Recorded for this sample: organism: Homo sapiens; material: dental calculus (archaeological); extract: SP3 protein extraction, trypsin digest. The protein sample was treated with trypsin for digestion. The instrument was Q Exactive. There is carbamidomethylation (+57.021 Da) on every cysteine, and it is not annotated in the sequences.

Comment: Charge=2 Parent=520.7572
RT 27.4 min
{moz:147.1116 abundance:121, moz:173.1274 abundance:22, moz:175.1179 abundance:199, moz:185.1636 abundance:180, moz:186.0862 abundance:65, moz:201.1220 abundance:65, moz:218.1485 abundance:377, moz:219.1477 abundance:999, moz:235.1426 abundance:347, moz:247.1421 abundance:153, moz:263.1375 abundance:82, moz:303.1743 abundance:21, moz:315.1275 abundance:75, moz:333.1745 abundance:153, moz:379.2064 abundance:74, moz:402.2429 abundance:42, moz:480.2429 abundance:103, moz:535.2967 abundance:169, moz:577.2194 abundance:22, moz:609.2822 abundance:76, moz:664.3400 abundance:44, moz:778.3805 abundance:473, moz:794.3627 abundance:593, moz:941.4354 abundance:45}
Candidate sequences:
1. FVGQEFDAK (confidence 99%)
Modifications: none
Elemental formula: C48H69N11O15
Matched intensity: 62%
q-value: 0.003
Order not shown by the fragments: F1-V2, G3-Q4
Assigned peaks: {"y(1)": 147.1116, "int GQ": 186.0862, "y(2)-NH3": 201.1220, "y(2)": 218.1485, "a(2)": 219.1477, "b(2)": 247.1421, "int GQE": 315.1275, "y(3)": 333.1745, "y(4)": 480.2429, "y(5)": 609.2822, "y(7)": 794.3627}